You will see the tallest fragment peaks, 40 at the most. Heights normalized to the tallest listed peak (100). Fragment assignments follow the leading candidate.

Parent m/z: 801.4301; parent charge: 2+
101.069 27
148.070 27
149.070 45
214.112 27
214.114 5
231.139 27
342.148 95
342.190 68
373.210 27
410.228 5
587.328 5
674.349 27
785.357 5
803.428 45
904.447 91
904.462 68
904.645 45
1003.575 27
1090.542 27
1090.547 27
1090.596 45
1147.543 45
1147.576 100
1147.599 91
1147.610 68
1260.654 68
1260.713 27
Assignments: 101.069 = Q immonium | 214.114 = b2 | 342.190 = b3 | 587.328 = y5 | 803.428 = y7 | 904.462 = y8 | 1003.575 = y9 | 1090.596 = y10 | 1147.599 = y11 | 1260.654 = y12
Best candidate: VNQIGSVTESIEAVR
Chance of being right: 99%
Other possibilities: none close
Precursor error: +2.2 ppm
Matched intensity: 39%
Order not shown by the fragments: V1-N2, E9-S10, I11-R15

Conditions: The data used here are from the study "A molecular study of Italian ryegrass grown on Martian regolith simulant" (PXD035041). The biological source of the sample is Lolium multiflorum. Conditions of this sample: material: root. enzyme=trypsin. MS used: TripleTOF 6600.